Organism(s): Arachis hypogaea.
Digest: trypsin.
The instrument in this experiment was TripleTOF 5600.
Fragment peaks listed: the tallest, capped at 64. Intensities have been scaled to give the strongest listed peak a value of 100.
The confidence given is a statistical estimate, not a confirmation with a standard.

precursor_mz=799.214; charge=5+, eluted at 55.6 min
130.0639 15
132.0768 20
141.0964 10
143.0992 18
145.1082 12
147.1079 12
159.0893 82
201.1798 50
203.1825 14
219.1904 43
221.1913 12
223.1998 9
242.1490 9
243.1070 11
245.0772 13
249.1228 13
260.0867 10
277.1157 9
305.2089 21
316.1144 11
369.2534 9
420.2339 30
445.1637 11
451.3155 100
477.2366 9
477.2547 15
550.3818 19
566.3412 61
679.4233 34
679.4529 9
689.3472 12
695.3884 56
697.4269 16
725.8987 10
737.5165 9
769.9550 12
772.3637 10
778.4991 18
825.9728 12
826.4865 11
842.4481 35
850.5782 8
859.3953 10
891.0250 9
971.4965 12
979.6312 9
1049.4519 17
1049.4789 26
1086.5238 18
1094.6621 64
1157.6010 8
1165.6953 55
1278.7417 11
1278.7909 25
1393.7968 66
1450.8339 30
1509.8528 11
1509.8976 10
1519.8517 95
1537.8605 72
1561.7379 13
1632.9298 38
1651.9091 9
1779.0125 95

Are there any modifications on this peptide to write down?
Yes, an iTRAQ 8-plex tag on the N-terminus, an iTRAQ 8-plex tag on K1 and an iTRAQ 8-plex tag on K27.

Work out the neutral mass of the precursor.
The neutral mass is 3991.034 Da, from (m/z − 1.00728) × 5.

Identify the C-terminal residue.
K (lysine).

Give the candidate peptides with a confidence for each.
{"[iTRAQ8plex]-K[iTRAQ8plex]IEDAIDGSIQWLDSNQLAEADEFEDK[iTRAQ8plex]": "firm, 99%"}

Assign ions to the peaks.
159.0893: immonium W
242.1490: int(IQ)
243.1070: int(NQ)
245.0772: int(ED)
249.1228: int(EF-CO)
260.0867: int(DGS)
277.1157: int(EF)
305.2089: intact tag
316.1144: int(EDA)
369.2534: b1++
445.1637: int(DSNQ)
451.3155: y1
477.2547: y5-H2O++
566.3412: y2
695.3884: y3
737.5165: b1
825.9728: b10++
842.4481: y4
850.5782: b2
971.4965: y5
979.6312: b3
1086.5238: y6
1094.6621: b4
1165.6953: b5
1278.7909: b6
1393.7968: b7
1450.8339: b8
1519.8517: b9-H2O
1537.8605: b9
1632.9298: b10-H2O
1779.0125: b11

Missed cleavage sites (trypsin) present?
The missed-cleavage count is 1, with no cut after K1.